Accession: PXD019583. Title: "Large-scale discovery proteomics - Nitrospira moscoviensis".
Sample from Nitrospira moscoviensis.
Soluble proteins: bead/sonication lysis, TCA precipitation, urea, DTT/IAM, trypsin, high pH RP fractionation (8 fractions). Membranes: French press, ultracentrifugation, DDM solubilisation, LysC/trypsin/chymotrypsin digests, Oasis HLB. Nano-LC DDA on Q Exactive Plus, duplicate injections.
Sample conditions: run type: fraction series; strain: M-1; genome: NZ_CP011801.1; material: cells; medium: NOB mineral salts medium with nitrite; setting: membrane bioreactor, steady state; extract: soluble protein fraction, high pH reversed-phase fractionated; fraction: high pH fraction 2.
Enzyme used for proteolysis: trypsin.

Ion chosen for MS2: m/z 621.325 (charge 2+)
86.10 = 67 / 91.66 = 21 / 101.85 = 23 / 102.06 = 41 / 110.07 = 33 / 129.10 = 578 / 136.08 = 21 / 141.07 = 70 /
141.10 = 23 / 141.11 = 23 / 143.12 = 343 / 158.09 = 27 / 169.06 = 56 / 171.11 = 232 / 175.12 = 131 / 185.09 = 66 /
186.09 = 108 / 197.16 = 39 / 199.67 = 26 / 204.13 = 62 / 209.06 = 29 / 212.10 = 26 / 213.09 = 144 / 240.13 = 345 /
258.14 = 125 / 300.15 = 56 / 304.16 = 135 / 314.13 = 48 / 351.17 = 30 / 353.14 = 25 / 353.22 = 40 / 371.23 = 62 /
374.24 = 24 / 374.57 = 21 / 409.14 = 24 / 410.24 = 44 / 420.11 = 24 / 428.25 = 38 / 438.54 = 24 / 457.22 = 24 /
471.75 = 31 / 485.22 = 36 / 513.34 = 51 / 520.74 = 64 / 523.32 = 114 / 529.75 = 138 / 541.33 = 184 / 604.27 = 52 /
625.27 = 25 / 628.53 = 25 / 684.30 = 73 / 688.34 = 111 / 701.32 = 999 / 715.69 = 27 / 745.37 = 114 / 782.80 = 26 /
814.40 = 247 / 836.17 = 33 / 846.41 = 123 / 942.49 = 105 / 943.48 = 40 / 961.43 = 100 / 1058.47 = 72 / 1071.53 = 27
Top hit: GIEKLPNGEER
How sure: 0.99
Chemical formula: C52H88N16O19
Theoretical neutral mass: 1240.6412 Da
Share of listed intensity explained: 59%
Bond coverage: 7 of 10
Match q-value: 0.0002
Protein match: 3-isopropylmalate dehydrogenase (leuB, A0A0K2G8M7)
Taxon: Nitrospira moscoviensis
Neutral mass: 1240.635 Da
Assignments:
86.10 = 67 = L/I immonium / 91.66 = 21 = ? / 101.85 = 23 = ? / 102.06 = 41 = E immonium / 110.07 = 33 = ? / 129.10 = 578 = ? / 136.08 = 21 = ? / 141.07 = 70 = ? /
141.10 = 23 = ? / 141.11 = 23 = ? / 143.12 = 343 = a2 / 158.09 = 27 = y1-NH3 / 169.06 = 56 = ? / 171.11 = 232 = b2 / 175.12 = 131 = y1 / 185.09 = 66 = ? /
186.09 = 108 = ? / 197.16 = 39 = ? / 199.67 = 26 = ? / 204.13 = 62 = ? / 209.06 = 29 = ? / 212.10 = 26 = int. PN / 213.09 = 144 = ? / 240.13 = 345 = int. EK-H2O /
258.14 = 125 = int. EK / 300.15 = 56 = b3 / 304.16 = 135 = y2 / 314.13 = 48 = ? / 351.17 = 30 = y6²⁺ / 353.14 = 25 = ? / 353.22 = 40 = int. IEK-H2O / 371.23 = 62 = int. IEK /
374.24 = 24 = ? / 374.57 = 21 = ? / 409.14 = 24 = ? / 410.24 = 44 = b4-H2O / 420.11 = 24 = ? / 428.25 = 38 = b4 / 438.54 = 24 = ? / 457.22 = 24 = ? /
471.75 = 31 = y8²⁺ / 485.22 = 36 = ? / 513.34 = 51 = a5 / 520.74 = 64 = ? / 523.32 = 114 = b5-H2O / 529.75 = 138 = ? / 541.33 = 184 = b5 / 604.27 = 52 = y5 /
625.27 = 25 = ? / 628.53 = 25 = ? / 684.30 = 73 = y6-NH3 / 688.34 = 111 = ? / 701.32 = 999 = y6 / 715.69 = 27 = ? / 745.37 = 114 = ? / 782.80 = 26 = ? /
814.40 = 247 = y7 / 836.17 = 33 = ? / 846.41 = 123 = ? / 942.49 = 105 = y8 / 943.48 = 40 = ? / 961.43 = 100 = ? / 1058.47 = 72 = ? / 1071.53 = 27 = y9